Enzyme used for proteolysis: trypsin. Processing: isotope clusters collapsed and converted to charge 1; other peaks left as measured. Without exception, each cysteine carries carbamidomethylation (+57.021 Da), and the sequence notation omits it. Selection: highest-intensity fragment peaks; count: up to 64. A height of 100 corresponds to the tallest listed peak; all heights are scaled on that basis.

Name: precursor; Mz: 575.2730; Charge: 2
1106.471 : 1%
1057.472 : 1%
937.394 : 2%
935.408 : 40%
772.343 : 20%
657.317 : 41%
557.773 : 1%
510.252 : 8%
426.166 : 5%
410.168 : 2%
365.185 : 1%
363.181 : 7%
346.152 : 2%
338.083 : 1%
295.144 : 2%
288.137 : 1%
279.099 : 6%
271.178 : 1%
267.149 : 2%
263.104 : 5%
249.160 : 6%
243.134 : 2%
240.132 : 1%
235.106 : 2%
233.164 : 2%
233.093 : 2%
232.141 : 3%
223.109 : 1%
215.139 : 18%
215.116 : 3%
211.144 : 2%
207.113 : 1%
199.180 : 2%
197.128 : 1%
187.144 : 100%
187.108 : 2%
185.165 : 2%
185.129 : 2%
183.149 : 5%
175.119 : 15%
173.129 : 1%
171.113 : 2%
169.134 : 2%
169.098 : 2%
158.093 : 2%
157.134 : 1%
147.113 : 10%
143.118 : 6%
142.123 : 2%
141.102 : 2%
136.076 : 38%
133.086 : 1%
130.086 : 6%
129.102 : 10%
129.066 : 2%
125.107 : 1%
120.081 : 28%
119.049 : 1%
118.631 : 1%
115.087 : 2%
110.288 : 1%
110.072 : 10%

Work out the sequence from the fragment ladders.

The precursor sits at m/z 575.2730 with charge 2+, so the neutral mass is 1148.531 Da.

y ions read from the C-terminal end; the starting point is water plus a proton (19.018):
y1 175.119: +156.101 = R
y2 232.141: +57.022 = G
y3 363.181: +131.040 = M
y4 510.252: +147.071 = F
y5 657.317: +147.065 = F
y6 772.343: +115.026 = D
y7 935.408: +163.065 = Y
MH+ minus the last y ion: 214.13 = possibly L/I + T (order not shown)

So far the sequence reads <gap 214.13>YDFFMGR, with masses in place of the unread parts.

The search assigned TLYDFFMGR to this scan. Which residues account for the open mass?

TL accounts for the 214.13 gap (calc. 214.132).
Peptide mass: 1148.532 Da (calculated).

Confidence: 0.99
Peaks accounted for:
ion	m/z
a2	187.144
y5	657.317
y7	935.408
immonium Y	136.076
immonium F	120.081
y6	772.343
b2	215.139
y1	175.119
y4	510.252
y3	363.181
int YD	279.099
int YDF	426.166
int DF	263.104
y2-NH3	215.116
y2	232.141
y1-NH3	158.093
y3-NH3	346.152
int FF-CO	267.149
int DFF	410.168
int DF-CO	235.106
int FF	295.144
b2-H2O	197.128